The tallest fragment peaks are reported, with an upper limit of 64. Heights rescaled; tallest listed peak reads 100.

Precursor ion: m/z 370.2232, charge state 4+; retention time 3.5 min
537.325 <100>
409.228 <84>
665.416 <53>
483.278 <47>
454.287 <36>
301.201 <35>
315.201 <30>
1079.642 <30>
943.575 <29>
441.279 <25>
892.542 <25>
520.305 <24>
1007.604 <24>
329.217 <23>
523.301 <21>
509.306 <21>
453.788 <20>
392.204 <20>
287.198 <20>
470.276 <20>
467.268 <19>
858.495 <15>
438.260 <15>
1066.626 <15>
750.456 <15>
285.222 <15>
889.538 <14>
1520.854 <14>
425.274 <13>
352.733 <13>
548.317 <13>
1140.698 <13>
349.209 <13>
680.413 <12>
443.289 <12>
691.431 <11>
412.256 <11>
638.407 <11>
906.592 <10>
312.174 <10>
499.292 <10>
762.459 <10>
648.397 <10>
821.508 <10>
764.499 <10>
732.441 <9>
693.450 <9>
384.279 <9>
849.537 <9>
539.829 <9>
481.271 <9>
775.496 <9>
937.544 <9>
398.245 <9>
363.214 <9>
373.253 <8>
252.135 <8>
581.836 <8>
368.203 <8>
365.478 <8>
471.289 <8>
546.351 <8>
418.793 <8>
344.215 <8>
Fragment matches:
mz,ion
312.174,y2
315.201,b3
363.214,int KPH
392.204,y3-NH3
409.228,y3
412.256,b4
471.289,a5
481.271,b5-H2O
499.292,b5
520.305,y4-NH3
537.325,y4
648.397,y5-NH3
665.416,y5
764.499,y6
821.508,y7
1066.626,y10
Proposed peptide: [Dimethyl]-KSAPSTGGVKKPHR (possible, 60%) / K[Dimethyl]SAPSTGGVKKPHR (unlikely, 20%) / KSAPSTGGVK[Dimethyl]KPHR (unlikely, 5%)
These differ only in where the modification sits.
Protein: Histone H3.3 (H3-3A, P84243) | Protein's organism: Homo sapiens | Precursor neutral mass: 1476.864 Da

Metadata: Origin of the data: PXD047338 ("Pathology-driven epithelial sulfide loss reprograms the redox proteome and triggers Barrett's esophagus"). The biological source of the sample is Homo sapiens. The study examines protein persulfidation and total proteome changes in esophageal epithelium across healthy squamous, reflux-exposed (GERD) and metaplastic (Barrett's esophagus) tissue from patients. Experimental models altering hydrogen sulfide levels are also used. Experimental condition: material: esophageal biopsy. For digestion, trypsin was used. Tandem mass spectra were obtained on timsTOF Pro 2.